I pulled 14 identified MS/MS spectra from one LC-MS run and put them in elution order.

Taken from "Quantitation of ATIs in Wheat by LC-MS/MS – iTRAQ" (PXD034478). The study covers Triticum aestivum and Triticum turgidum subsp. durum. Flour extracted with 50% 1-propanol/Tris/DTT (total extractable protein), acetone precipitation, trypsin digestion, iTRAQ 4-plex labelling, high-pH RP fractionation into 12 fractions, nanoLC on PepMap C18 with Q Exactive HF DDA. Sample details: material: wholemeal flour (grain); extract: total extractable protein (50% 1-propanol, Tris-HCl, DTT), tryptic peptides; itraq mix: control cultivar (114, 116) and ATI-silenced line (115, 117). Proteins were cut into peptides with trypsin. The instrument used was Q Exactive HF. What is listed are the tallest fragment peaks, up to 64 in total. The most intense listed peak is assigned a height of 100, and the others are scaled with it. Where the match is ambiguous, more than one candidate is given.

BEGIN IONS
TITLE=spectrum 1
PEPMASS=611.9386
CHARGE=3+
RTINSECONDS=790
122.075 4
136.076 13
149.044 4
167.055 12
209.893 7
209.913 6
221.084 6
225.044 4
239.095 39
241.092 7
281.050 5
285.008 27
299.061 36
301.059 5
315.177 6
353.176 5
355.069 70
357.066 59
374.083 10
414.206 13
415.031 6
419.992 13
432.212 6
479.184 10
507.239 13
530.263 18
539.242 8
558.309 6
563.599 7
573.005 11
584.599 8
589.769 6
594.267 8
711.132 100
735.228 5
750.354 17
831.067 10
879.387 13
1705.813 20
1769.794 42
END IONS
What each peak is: y4 = 507.239 | y5 +S = 594.267 | b3 +(itraq4)-REQ = 558.309 | b4++ +M(ox) = 353.176 | b8++ = 539.242 | y3-CH4SO = 315.177 | y7-CH4SO = 750.354 | immonium Y = 136.076
Rank 1: (itraq4)-REQM(ox)GEEGYSQM(ox)GR (highly likely)
Molecular formula: C69[13C]3H116N23[15N]O28S2
Calculated mass: 1832.7903 Da
Error: +2.0 ppm
Share of listed intensity explained: 11%
Bond coverage: 5 of 13
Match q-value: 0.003
Protein's organism: Triticum aestivum

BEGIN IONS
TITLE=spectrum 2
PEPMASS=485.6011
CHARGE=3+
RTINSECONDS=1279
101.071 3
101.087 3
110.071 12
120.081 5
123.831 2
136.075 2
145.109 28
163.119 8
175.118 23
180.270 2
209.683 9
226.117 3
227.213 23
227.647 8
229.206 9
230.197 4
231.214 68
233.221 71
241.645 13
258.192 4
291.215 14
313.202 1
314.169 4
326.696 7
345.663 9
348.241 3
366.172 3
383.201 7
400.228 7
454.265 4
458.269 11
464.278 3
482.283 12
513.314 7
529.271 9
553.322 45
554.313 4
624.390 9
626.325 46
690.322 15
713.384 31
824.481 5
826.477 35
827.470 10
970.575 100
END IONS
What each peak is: y1 +R = 175.118 | y6 = 690.322 | y6++ = 345.663 | b3 +(itraq4)-VTH = 482.283 | b3++ = 241.645 | b4 +A = 553.322 | b5++ +V = 326.696 | y5-CH4SO = 529.271 | y6-CH4SO = 626.325 | b3-H2O = 464.278 | immonium H = 110.071 | whole tag = 145.109
Rank 1: (itraq4)-VTHAVLPGM(ox)VDR (highly likely)
Molecular formula: C60[13C]3H107N18[15N]O18S
Calculated mass: 1453.7833 Da
Error: -1.3 ppm
Share of listed intensity explained: 31%
Bond coverage: 5 of 11
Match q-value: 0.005

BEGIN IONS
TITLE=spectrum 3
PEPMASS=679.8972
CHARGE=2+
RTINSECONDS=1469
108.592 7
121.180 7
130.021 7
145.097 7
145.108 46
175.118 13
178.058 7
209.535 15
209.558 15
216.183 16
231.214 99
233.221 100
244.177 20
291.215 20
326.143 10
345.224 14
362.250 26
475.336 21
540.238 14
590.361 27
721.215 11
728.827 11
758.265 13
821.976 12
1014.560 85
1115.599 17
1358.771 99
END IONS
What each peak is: y1 +K(itraq4) = 291.215 | y2 +A = 362.250 | y3 +I = 475.336 | y4 +D = 590.361 | y8 = 1014.560 | y9 +T = 1115.599 | b1 +(itraq4)-V = 244.177 | b2 +T = 345.224 | a1 = 216.183 | int(PNN) = 326.143 | int(PNNVD) = 540.238 | whole tag = 145.108
Rank 1: (itraq4)-VTPNNVDIAK(itraq4) (almost certain)
Molecular formula: C54[13C]6H103N15[15N]2O18
Calculated mass: 1357.7809 Da
Error: -0.8 ppm
Share of listed intensity explained: 43%
Bond coverage: 6 of 9
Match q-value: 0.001

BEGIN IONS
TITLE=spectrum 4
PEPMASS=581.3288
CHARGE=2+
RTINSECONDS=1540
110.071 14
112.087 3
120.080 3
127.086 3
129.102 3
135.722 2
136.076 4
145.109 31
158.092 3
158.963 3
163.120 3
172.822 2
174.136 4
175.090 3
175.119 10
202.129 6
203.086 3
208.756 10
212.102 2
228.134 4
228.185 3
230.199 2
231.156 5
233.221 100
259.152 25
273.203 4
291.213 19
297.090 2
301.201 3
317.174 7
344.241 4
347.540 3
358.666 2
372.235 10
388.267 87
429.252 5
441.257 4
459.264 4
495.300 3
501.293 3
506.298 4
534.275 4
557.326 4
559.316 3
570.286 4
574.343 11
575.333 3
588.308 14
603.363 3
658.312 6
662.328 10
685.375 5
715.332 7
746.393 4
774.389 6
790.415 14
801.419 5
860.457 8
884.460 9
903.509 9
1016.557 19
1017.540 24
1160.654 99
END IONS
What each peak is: y1 +K(itraq4) = 291.213 | y2 +P = 388.267 | y3 +W = 574.343 | y5 +SE = 790.415 | y6 +I = 903.509 | b1 +(itraq4)-N = 259.152 | b2 +I = 372.235 | b3 +S = 459.264 | b4 +E = 588.308 | b5 +W = 774.389 | y1-H2O = 273.203 | y3-NH3 = 557.326 | y4-H2O = 685.375 | b3-H2O = 441.257 | a1 = 231.156 | a2 = 344.241 | a5 = 746.393 | whole tag = 145.109
Rank 1: (itraq4)-NISEWPK(itraq4) (almost certain)
Molecular formula: C48[13C]6H84N12[15N]2O14
Calculated mass: 1160.6433 Da
Error: -0.3 ppm
Share of listed intensity explained: 38%
Bond coverage: 6 of 6
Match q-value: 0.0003

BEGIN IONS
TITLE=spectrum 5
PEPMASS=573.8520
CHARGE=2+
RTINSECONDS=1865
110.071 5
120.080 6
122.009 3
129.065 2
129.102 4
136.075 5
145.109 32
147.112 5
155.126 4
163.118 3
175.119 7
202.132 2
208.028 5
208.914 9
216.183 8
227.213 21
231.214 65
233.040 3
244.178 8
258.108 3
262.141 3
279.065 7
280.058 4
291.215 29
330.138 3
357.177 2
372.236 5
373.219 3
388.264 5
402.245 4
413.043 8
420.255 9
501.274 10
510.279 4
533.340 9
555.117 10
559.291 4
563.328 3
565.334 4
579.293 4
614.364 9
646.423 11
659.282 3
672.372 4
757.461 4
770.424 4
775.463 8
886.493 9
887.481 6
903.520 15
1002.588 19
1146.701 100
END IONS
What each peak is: y1 +K(itraq4) = 291.215 | y2 +E = 420.255 | y3 +L = 533.340 | y4 +L = 646.423 | y5 +E = 775.463 | y6 +Q = 903.520 | b1 +(itraq4)-V = 244.178 | b2 +Q = 372.236 | b3 +E = 501.274 | b4 +L = 614.364 | y2-H2O = 402.245 | y5-H2O = 757.461 | y6-NH3 = 886.493 | a1 = 216.183 | precursor-NH3++ = 565.334 | precursor = 1146.701 | whole tag = 145.109
Rank 1: (itraq4)-VQELLEK(itraq4) (almost certain)
Molecular formula: C46[13C]6H91N11[15N]2O15
Calculated mass: 1145.6900 Da
Error: -0.4 ppm
Share of listed intensity explained: 52%
Bond coverage: 6 of 6
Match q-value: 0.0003

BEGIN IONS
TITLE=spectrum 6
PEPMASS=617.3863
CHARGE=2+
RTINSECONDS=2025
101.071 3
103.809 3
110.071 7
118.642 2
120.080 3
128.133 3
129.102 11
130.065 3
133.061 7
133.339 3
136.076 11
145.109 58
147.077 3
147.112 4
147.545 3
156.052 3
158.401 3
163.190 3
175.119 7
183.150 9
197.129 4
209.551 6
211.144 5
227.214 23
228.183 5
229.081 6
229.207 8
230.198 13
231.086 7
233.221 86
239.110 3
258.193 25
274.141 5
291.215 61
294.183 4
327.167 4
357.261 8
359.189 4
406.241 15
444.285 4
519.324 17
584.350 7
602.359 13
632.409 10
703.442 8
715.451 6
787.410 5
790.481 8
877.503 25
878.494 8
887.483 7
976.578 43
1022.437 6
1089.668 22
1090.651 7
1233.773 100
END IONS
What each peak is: y1 +K(itraq4) = 291.215 | y2 +D = 406.241 | y3 +I = 519.324 | y4 +I = 632.409 | y5 +A = 703.442 | y6 +S = 790.481 | y7 +S = 877.503 | y8 +V = 976.578 | b1 +(itraq4)-I = 258.193 | b2 +V = 357.261 | b5 +SSA = 602.359 | b6 +I = 715.451 | b5-H2O = 584.350 | a1 = 230.198 | int(VSS) = 274.141 | int(SSAI) = 359.189 | whole tag = 145.109
Rank 1: (itraq4)-IVSSAIIDK(itraq4) (almost certain)
Molecular formula: C50[13C]6H100N12[15N]2O16
Calculated mass: 1232.7584 Da
Error: -0.3 ppm
Share of listed intensity explained: 44%
Bond coverage: 8 of 8
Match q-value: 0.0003

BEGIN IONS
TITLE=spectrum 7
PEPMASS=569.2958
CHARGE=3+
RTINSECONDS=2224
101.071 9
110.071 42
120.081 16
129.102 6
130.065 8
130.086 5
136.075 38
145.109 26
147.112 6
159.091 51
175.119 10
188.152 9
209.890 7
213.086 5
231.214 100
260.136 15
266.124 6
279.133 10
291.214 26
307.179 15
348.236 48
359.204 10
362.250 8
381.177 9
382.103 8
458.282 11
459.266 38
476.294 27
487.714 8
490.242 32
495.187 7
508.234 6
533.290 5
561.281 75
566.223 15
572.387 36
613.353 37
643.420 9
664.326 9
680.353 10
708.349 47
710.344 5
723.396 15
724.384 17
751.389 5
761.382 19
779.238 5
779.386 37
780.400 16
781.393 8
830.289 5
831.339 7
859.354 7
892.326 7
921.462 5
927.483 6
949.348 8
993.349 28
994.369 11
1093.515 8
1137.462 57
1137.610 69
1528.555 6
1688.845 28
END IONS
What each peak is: y1 +K(itraq4) = 291.214 | y2 +G = 348.236 | y3 +Q = 476.294 | y4 +H = 613.353 | y4++ = 307.179 | y6 +WQ = 927.483 | b1 +(itraq4)-D = 260.136 | b2 +V = 359.204 | b3 +M = 490.242 | b4 +A = 561.281 | b5 +F = 708.349 | b6 +A = 779.386 | b8 +WQ = 1093.515 | y3-H2O = 458.282 | y3-NH3 = 459.266 | y5-NH3 = 724.384 | b6-H2O = 761.382 | a4 = 533.290 | a5 = 680.353 | a6 = 751.389 | int(QH) = 266.124 | immonium Q = 101.071 | immonium H = 110.071 | immonium F = 120.081 | immonium W = 159.091 | whole tag = 145.109
Rank 1: (itraq4)-DVMAFAWQHQGK(itraq4) (almost certain)
Molecular formula: C72[13C]6H116N20[15N]2O19S
Calculated mass: 1704.8650 Da
Error: +0.3 ppm
Share of listed intensity explained: 51%
Bond coverage: 10 of 11
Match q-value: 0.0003

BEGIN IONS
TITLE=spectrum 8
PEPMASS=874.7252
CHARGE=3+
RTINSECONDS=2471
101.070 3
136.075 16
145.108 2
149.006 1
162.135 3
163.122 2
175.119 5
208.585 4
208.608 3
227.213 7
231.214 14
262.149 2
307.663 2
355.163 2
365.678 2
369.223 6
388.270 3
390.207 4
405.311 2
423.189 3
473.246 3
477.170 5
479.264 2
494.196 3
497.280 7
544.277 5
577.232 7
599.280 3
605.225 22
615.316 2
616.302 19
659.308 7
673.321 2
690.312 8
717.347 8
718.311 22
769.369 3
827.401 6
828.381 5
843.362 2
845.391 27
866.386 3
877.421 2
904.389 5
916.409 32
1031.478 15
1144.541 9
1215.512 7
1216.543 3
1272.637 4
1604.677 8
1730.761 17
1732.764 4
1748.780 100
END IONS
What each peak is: y1 +R = 175.119 | y3 +PP = 369.223 | y4 +Q = 497.280 | y7 +QSD = 827.401 | y11 = 1215.512 | b4 = 473.246 | b5 +A = 544.277 | b6 +D = 659.308 | b9 +ADA = 916.409 | immonium Q = 101.070 | immonium Y = 136.075 | whole tag = 145.108
Rank 1: (itraq4)-ADAAADADAYAASVASDDQSDQPPR (highly likely)
Molecular formula: C104[13C]3H164N31[15N]O45
Calculated mass: 2621.1599 Da
Error: -2.3 ppm
Share of listed intensity explained: 21%
Bond coverage: 9 of 24
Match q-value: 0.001

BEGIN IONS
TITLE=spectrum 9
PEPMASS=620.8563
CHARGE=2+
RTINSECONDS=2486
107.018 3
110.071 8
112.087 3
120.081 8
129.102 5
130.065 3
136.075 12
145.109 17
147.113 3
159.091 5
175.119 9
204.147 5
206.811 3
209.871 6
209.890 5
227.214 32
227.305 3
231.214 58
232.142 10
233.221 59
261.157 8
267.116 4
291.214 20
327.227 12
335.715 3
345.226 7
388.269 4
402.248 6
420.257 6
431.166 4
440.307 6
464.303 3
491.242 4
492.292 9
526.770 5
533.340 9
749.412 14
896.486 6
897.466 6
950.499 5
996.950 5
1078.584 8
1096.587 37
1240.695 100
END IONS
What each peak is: y1 +K(itraq4) = 291.214 | y2 +E = 420.257 | y3 +I = 533.340 | y5 +SE = 749.412 | y6 +F = 896.486 | b1 +(itraq4)-S = 232.142 | b2 +L = 345.226 | b3 +F = 492.292 | b7 = 950.499 | y2-H2O = 402.248 | a1 = 204.147 | a3 = 464.303 | precursor = 1240.695 | immonium F = 120.081 | whole tag = 145.109
Rank 1: (itraq4)-SLFSEIEK(itraq4) (almost certain)
Molecular formula: C51[13C]6H93N11[15N]2O17
Calculated mass: 1239.6954 Da
Error: +2.1 ppm
Share of listed intensity explained: 41%
Bond coverage: 6 of 7
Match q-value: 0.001

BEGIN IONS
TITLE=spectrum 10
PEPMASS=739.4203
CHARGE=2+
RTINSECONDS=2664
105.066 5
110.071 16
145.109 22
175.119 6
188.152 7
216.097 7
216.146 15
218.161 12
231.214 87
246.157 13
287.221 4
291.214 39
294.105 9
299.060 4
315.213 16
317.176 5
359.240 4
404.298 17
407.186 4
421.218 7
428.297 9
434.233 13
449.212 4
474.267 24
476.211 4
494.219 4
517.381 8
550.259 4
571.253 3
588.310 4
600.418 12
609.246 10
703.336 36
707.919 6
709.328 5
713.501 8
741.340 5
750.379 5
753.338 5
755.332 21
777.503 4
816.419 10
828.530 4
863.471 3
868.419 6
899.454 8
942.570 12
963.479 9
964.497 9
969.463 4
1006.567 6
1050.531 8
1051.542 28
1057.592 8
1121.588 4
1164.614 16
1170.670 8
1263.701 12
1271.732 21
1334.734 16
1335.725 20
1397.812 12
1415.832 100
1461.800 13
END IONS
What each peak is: y1 +R = 175.119 | y2 +A = 246.157 | y4 +ST = 434.233 | y10 = 1050.531 | b1 +(itraq4)-A = 216.146 | b2 +V = 315.213 | b3 +L = 428.297 | b7 = 828.530 | a1 = 188.152 | a2 = 287.221 | whole tag = 145.109
Rank 1: (itraq4)-AVLSTLVTDSTAR (highly likely)
Molecular formula: C60[13C]3H112N17[15N]O22
Calculated mass: 1476.8270 Da
Error: -0.6 ppm
Share of listed intensity explained: 14%
Bond coverage: 7 of 12
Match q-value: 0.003

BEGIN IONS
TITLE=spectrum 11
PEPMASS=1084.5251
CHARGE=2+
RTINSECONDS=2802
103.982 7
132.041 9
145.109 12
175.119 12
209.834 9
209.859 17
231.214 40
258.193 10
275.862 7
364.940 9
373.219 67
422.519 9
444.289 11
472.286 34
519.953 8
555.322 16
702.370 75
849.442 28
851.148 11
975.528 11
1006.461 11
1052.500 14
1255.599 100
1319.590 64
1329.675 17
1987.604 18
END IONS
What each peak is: y1 +R = 175.119 | y12 = 1319.590 | b1 +(itraq4)-L = 258.193 | b2 +D = 373.219 | b3 +V = 472.286 | b5 +TE = 702.370 | b6 +F = 849.442 | y12-CH4SO = 1255.599 | b4-H2O = 555.322 | a3 = 444.289 | whole tag = 145.109
Rank 1: (itraq4)-LDVTEFPGENTQGISM(ox)NR (highly likely)
Molecular formula: C88[13C]3H146N25[15N]O33S
Calculated mass: 2167.0337 Da
Error: +0.9 ppm
Share of listed intensity explained: 68%
Bond coverage: 6 of 17
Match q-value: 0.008

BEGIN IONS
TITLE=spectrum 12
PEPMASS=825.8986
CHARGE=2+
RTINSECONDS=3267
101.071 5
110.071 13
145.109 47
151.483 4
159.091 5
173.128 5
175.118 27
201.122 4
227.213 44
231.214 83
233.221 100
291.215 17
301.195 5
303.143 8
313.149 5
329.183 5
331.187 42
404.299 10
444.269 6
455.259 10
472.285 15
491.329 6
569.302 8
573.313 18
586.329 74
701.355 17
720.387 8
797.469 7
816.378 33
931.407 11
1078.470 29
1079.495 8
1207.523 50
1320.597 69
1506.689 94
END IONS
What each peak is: y1 +R = 175.118 | y4 +PSI = 472.285 | y5 +N = 586.329 | y6 +D = 701.355 | y7 +D = 816.378 | y8 +D = 931.407 | y9 +F = 1078.470 | y10 +E = 1207.523 | y11 +I = 1320.597 | b1 +(itraq4)-W = 331.187 | b2 +I = 444.269 | b3 +E = 573.313 | b4 +F = 720.387 | y4-NH3 = 455.259 | y5-NH3 = 569.302 | int(SI-CO) = 173.128 | int(SI) = 201.122 | immonium W = 159.091 | whole tag = 145.109
Rank 1: (itraq4)-WIEFDDDNPSIR (almost certain)
Molecular formula: C71[13C]3H107N18[15N]O24
Calculated mass: 1649.7807 Da
Error: +1.2 ppm
Share of listed intensity explained: 54%
Bond coverage: 9 of 11
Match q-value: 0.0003

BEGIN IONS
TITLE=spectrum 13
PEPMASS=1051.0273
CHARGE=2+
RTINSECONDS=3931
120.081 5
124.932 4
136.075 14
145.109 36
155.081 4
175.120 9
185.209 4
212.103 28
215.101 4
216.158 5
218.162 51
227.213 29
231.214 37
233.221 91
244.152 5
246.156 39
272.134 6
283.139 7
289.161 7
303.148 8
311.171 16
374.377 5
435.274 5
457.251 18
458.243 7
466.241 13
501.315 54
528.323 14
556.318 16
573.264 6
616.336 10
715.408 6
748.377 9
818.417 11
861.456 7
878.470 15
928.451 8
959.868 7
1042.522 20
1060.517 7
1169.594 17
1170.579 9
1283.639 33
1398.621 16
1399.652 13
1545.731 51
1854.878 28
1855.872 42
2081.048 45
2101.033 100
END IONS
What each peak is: y1 +R = 175.120 | y2 +N = 289.161 | y4 +LV = 501.315 | y5 +D = 616.336 | y6 +V = 715.408 | y7 +Y = 878.470 | y9 +QY = 1169.594 | y10 +N = 1283.639 | y12 +FD = 1545.731 | y15 +PNV = 1855.872 | y15++ = 928.451 | b1 +(itraq4)-T = 246.156 | b3 +PN = 457.251 | b4 +V = 556.318 | b6 +FD = 818.417 | b8 +NQ = 1060.517 | y2-NH3 = 272.134 | a1 = 218.162 | a4 = 528.323 | precursor-NH3++ = 1042.522 | precursor = 2101.033 | int(PN) = 212.103 | int(VD) = 215.101 | int(PNV) = 311.171 | int(PNVFD) = 573.264 | immonium F = 120.081 | immonium Y = 136.075 | whole tag = 145.109
Rank 1: (itraq4)-TPNVFDNQYYVDLVNR (almost certain)
Molecular formula: C92[13C]3H141N24[15N]O29
Calculated mass: 2100.0398 Da
Error: +0.1 ppm
Share of listed intensity explained: 64%
Bond coverage: 12 of 15
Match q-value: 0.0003

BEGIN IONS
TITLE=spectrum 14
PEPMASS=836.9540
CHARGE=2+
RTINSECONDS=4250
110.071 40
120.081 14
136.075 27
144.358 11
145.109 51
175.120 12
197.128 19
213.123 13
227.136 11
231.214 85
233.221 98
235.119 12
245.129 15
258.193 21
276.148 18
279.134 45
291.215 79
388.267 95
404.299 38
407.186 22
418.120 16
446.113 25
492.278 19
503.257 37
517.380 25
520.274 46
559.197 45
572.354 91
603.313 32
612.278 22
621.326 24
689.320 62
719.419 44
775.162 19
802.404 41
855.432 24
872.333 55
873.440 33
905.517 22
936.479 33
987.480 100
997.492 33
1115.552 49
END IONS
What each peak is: y1 +K(itraq4) = 291.215 | y2 +P = 388.267 | y4 +PS = 572.354 | y5 +F = 719.419 | y7 +SV = 905.517 | b1 +(itraq4)-M = 276.148 | b2 +M = 407.186 | b3 +L = 520.274 | b4 +T = 621.326 | b6 +FS = 855.432 | b4-H2O = 603.313 | b7-H2O = 936.479 | a3 = 492.278 | immonium F = 120.081 | whole tag = 145.109
Rank 1: (itraq4)-MMLTFSVFPSPK(itraq4) (almost certain)
Molecular formula: C73[13C]6H125N15[15N]2O18S2
Calculated mass: 1671.8972 Da
Error: -2.2 ppm
Share of listed intensity explained: 38%
Bond coverage: 10 of 11
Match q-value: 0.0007